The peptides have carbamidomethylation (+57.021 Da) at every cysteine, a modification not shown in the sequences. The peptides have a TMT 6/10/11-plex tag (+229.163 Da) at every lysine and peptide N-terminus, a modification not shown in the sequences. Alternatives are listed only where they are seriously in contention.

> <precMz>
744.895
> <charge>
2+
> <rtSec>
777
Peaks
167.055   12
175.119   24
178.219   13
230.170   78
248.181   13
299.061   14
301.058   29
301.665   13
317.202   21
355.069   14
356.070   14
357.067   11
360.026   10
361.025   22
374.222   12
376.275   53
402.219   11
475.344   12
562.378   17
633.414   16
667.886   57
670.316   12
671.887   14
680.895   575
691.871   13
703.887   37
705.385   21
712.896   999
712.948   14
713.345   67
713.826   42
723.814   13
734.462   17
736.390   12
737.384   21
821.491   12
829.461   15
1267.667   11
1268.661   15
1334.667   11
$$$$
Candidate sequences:
  SGM(+15.99)M(+15.99)STASVK (fairly high)
Elemental formula: C55[13C]8H111N13[15N]2O21S2 | Calculated monoisotopic mass: 1487.7729 Da | Bonds covered: 8 of 9 | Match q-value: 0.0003 | From protein: Sodium:proton antiporter (DQK91_07845, A0A6P1ZI81) | Species: Oceanidesulfovibrio marinus | Observed mass: 1487.775 Da | Order not fixed by the main ion series: none
Peaks accounted for:
whole tag: 230.170
b(1): 317.202
b(2): 374.222
y(1): 376.275
y(2): 475.344
y(3): 562.378
y(4): 633.414
precursor-CH4SO^2: 712.896
y(5): 734.462
y(6): 821.491

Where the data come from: Sample: Oceanidesulfovibrio marinus. Experimental condition: run type: fraction series; strain: CS1; material: cells. Enzymatic digestion was performed using trypsin. MS/MS on Q Exactive Plus, fragmentation by HCD.